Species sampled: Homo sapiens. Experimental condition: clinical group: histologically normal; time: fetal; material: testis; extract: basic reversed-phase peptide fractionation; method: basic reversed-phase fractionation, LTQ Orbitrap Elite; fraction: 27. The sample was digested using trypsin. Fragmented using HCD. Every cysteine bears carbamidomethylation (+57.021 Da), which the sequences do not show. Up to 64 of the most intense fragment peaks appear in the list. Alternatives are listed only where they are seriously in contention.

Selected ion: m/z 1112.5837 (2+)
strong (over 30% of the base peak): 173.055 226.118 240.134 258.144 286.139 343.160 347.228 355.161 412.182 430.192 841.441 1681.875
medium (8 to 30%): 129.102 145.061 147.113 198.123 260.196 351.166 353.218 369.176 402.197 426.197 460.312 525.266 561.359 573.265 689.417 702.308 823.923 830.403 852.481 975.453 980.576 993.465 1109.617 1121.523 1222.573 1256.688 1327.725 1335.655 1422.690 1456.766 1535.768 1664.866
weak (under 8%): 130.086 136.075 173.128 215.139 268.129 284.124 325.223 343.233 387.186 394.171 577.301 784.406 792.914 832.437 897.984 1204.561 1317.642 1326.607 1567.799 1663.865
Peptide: [Carbamyl]-ELGSLPQEAFEKYQTLSLK, 99%
Modifications: carbamylation on the N-terminus
Molecular formula: C100H158N24O33
Share of listed intensity explained: 81%
Cleavages seen: 18 of 18
Protein match: Structural maintenance of chromosomes protein 3 (SMC3, Q9UQE7)
Taxon: Homo sapiens
Order not fixed by the main ion series: none
Peak labels: 129.102 = y1-H2O+; 130.086 = y1-NH3+; 136.075 = Imm-Y; 145.061 = a1+; 147.113 = y1+; 173.055 = b1+; 198.123 = PQ-CO internal; 215.139 = TL internal; 226.118 = PQ internal; 258.144 = a2+; 260.196 = y2+; 268.129 = b2-H2O+; 286.139 = b2+; 343.160 = b3+; 347.228 = y3+; 355.161 = PQE internal; 402.197 = a4+; 412.182 = b4-H2O+; 426.197 = PQEA internal; 430.192 = b4+; 460.312 = y4+; 525.266 = b5-H2O+; 561.359 = y5+; 573.265 = PQEAF internal; 689.417 = y6+; 702.308 = PQEAFE internal; 784.406 = y13-NH3++; 792.914 = y13++; 832.437 = y14-H2O++; 841.441 = y14++; 852.481 = y7+; 897.984 = y15++; 980.576 = y8+; 1109.617 = y9+; 1256.688 = y10+; 1327.725 = y11+; 1456.766 = y12+; 1567.799 = y13-NH3+; 1663.865 = y14-H2O+; 1664.866 = y14-H2O+ isotope; 1681.875 = y14+